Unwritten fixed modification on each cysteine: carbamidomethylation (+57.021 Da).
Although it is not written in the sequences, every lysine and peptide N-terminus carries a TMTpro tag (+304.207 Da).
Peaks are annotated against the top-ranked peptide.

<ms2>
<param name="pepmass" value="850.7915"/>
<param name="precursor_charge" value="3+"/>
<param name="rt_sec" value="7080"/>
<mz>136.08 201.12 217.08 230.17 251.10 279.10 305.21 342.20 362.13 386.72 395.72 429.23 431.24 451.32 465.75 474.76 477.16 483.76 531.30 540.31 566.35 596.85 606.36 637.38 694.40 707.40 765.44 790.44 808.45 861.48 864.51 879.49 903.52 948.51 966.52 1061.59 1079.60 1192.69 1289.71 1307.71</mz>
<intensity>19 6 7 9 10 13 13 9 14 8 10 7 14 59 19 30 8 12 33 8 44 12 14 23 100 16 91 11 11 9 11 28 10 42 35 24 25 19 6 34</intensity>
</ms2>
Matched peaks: 451.32 = y1 +K; 566.35 = y2 +D; 637.38 = y3 +A; 694.40 = y4 +G; 765.44 = y5 +A; 864.51 = y6 +V; 606.36 = b2 +W[Oxidation]V; 707.40 = b3 +T; 808.45 = b4 +T; 879.49 = b5 +A; 966.52 = b6 +S; 1079.60 = b7 +L; 1192.69 = b8 +L; 1307.71 = b9 +D; 790.44 = b4-H2O; 861.48 = b5-H2O; 948.51 = b6-H2O; 1061.59 = b7-H2O; 1289.71 = b9-H2O; 201.12 = internal VT; 217.08 = internal DT; 251.10 = internal DY-CO; 279.10 = internal DY; 342.20 = internal LLD; 429.23 = internal SLLD; 136.08 = Y immonium; 305.21 = cleaved tag
Proposed peptide: W[Oxidation]VTTASLLDYDTVAGADK (confidence 75%); alternatively anything else (confidence 25%)
Precursor neutral mass: 2549.353 Da

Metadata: The sample analysed here came from Homo sapiens. The sample: strain: GSC456; material: glioblastoma stem cells; health: glioblastoma; fraction: 04. Digestion of the proteins employed trypsin. Acquired on Orbitrap Fusion Lumos with HCD.